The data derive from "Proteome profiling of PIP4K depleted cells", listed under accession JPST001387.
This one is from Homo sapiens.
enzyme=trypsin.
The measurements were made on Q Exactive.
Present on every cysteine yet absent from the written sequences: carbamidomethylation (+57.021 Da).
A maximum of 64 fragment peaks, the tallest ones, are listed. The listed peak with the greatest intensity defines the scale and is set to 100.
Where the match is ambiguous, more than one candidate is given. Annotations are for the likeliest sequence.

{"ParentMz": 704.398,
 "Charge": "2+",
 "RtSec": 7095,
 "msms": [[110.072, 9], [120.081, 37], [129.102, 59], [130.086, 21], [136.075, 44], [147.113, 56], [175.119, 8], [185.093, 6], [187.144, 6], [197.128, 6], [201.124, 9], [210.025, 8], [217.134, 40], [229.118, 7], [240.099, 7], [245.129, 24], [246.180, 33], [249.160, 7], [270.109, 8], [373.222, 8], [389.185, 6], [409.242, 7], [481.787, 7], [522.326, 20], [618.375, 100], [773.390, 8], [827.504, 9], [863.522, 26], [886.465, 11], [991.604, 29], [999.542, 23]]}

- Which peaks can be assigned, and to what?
  120.081 imm. F, 129.102 y1-H2O, 130.086 y1-NH3, 136.075 imm. Y, 147.113 y1, 201.124 internal-DI-CO, 217.134 internal-PF-CO, 229.118 internal-DI, 245.129 internal-PF, 246.180 y2, 270.109 b3, 373.222 internal-PFK, 409.242 y3, 522.326 y4, 618.375 y10++, 773.390 b7, 863.522 y7, 886.465 b8, 991.604 y8, 999.542 b9

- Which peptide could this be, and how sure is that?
  GDPFKDIILYVK
Reliability: 0.99
Runners-up: -

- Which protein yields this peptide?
  eIF5-mimic protein 2 (BZW1, Q7L1Q6), residues 268 to 279.